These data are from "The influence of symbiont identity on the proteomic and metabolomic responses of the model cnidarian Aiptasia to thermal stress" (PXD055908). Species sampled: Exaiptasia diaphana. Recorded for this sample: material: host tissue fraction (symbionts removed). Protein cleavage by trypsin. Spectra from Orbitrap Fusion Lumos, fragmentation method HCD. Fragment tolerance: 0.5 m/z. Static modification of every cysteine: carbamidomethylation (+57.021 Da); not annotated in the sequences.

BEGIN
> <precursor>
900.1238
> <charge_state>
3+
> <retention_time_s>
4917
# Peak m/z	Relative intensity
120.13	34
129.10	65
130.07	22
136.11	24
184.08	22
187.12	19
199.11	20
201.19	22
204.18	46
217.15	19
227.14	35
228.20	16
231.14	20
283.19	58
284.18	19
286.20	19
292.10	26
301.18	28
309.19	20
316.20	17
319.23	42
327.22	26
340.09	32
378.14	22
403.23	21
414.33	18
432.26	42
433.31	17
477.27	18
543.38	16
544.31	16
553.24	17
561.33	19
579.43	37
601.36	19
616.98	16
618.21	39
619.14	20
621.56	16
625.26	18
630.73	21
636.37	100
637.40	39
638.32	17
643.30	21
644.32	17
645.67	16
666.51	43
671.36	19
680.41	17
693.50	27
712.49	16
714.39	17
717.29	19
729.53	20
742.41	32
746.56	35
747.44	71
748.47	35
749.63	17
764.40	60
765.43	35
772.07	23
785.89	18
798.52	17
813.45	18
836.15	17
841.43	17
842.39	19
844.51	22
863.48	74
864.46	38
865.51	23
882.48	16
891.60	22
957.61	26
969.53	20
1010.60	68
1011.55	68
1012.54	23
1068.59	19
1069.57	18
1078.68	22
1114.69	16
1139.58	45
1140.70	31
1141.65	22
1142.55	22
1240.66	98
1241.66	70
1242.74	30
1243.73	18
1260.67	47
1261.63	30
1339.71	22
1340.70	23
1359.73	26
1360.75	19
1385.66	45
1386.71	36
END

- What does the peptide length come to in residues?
  The peptide is 24 residues long.

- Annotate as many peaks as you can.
  120.13	immonium F
129.10	y1-H2O
136.11	immonium Y
187.12	y2-NH3
204.18	y2
292.10	b2
301.18	y3-H2O
319.23	y3
432.26	y4
561.33	y5-H2O
579.43	y5
601.36	b5-NH3
636.37	y6
637.40	y6 isotope
671.36	b12-H2O²⁺
680.41	b12²⁺
764.40	y7
765.43	y7 isotope
836.15	b15-H2O²⁺
844.51	b7
863.48	y8
864.46	y8 isotope
957.61	b8
1010.60	y9
1139.58	y10
1140.70	y10 isotope
1240.66	y11
1241.66	y11 isotope
1260.67	b11
1261.63	b11 isotope
1339.71	y12
1340.70	y12 isotope
1359.73	b12
1360.75	b12 isotope

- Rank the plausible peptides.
  - YKPTQPEISSEVVTEFVQGFLDGK | 0.99

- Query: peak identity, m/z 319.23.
  m/z 319.23 is due to y3, that is, the last 3 residues (DGK), charge 1+.

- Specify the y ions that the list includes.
  y2, y3, y4, y5, y6, y7, y8, y9, y10, y11 and y12.